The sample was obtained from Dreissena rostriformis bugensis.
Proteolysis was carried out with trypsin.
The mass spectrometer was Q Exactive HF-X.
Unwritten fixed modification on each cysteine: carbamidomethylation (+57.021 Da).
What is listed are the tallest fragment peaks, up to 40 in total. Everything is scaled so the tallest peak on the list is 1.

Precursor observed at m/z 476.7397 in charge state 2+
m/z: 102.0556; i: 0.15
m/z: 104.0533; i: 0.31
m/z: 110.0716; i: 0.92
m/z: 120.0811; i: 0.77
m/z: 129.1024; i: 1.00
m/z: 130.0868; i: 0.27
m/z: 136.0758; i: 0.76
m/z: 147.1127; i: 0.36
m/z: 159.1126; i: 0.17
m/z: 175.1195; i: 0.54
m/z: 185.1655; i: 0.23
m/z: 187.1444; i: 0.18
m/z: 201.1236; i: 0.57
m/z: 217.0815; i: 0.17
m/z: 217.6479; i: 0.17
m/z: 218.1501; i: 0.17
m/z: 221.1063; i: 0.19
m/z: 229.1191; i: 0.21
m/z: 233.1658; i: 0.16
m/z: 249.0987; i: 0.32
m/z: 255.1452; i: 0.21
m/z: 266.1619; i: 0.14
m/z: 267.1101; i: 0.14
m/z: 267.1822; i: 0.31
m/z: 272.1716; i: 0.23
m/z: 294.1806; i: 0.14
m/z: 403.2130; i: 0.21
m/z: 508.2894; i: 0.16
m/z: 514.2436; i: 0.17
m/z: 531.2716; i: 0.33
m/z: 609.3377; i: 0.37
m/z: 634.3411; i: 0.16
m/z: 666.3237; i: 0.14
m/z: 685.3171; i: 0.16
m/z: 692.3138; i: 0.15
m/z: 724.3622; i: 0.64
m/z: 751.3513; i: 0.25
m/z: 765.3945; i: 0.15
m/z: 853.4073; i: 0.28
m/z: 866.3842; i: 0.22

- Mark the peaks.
  175.1195 is y_1 +R, 508.2894 is y_4 +GIY, 609.3377 is y_5 +T, 724.3622 is y_6 +D, 853.4073 is y_7 +E, 229.1191 is b_2 +VE, 201.1236 is a_2, 102.0556 is imm(E), 136.0758 is imm(Y)

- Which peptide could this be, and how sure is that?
  VEDTGIYR, 99%

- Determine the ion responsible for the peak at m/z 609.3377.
  The ion at m/z 609.3377 is y_5, corresponding to the last 5 residues (TGIYR), charge 1+.